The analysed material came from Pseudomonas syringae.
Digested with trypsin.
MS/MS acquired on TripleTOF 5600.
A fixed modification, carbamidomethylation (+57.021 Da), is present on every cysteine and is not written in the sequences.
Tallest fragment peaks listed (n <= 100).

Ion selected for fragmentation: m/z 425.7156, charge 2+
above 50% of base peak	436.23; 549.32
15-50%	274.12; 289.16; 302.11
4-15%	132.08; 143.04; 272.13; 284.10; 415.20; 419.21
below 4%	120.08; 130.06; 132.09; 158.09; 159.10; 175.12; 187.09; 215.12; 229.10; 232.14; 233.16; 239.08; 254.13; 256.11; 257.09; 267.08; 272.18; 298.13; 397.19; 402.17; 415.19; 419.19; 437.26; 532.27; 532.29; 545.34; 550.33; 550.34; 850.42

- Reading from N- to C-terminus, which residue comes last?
  R, arginine.

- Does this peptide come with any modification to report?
  No.

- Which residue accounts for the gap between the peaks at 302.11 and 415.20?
  Measured gap 113.09 versus residue mass 113.08: a match to leucine or isoleucine (L/I).

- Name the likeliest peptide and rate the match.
  DWIFGGR
P(correct): 99%

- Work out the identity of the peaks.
    120.08 Imm-F
  175.12 y1
  215.12 y2-NH3
  232.14 y2
  272.13 y3-NH3
  274.12 a2
  284.10 b2-H2O
  289.16 y3
  302.11 b2
  397.19 b3-H2O
  415.20 b3
  419.21 y4-NH3
  436.23 y4
  532.29 y5-NH3
  549.32 y5
  850.42 p

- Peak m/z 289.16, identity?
  m/z 289.16 is assigned as y3, that is, the last 3 residues (GGR), charge 1+.

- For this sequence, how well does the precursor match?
  The expected m/z is 425.7139, making the error +3.9 ppm.